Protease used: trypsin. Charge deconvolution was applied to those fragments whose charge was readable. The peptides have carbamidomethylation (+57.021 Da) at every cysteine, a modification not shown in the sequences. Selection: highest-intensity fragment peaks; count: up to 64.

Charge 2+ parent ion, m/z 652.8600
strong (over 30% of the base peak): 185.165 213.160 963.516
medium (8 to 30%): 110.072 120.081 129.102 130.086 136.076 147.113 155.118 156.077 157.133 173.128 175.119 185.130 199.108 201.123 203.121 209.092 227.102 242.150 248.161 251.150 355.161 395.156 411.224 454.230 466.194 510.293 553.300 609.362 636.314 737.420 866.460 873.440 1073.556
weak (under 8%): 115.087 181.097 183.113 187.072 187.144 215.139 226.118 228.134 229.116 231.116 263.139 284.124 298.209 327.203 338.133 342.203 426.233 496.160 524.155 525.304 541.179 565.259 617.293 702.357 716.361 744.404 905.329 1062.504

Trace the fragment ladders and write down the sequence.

From precursor m/z 652.8600 and charge 2+, the neutral mass comes to 1303.705 Da.

y ladder from the C-terminus, baseline water + proton = 19.018:
y1 147.113: +128.095 = K
y2 248.161: +101.048 = T
y3 411.224: +163.063 = Y
y4 510.293: +99.069 = V
y5 609.362: +99.069 = V
y? 737.420: +128.058 = a gap consistent with Q, or A + G
y? 866.460: +129.040 = E
y? 963.516: +97.056 = P
Delta (MH+ - last y): 341.20 = residues left unassigned

Here is the b series, read from the N-terminus and starting from a proton (1.007):
b2 213.160: +212.153 = a gap consistent with L/I + V
b3 342.203: +129.043 = E

The steps fix <gap 212.153>EPE<gap 128.058>VVYTK, where a mass stands for residues that they leave open.

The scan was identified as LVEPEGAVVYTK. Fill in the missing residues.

212.153: LV, 212.152 by calculation
128.058: GA, 128.059 by calculation
Total: 1303.702 Da calculated, 1303.705 Da from the precursor.

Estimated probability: 99%
Fragment assignments: 147.113 -> y(1), 248.161 -> y(2), 411.224 -> y(3), 510.293 -> y(4), 609.362 -> y(5), 737.420 -> y(7), 866.460 -> y(8), 963.516 -> y(9), 213.160 -> b(2), 342.203 -> b(3), 129.102 -> y(1)-H2O, 130.086 -> y(1)-NH3, 185.165 -> a(2), 187.072 -> int(EG), 199.108 -> int(EP-CO), 201.123 -> int(VE-CO), 209.092 -> int(EP-H2O), 227.102 -> int(EP), 228.134 -> int(GAV), 229.116 -> int(VE), 263.139 -> int(VY), 284.124 -> int(PEG), 327.203 -> int(GAVV), 355.161 -> int(PEGA), 454.230 -> int(PEGAV), 553.300 -> int(PEGAVV), 136.076 -> imm Y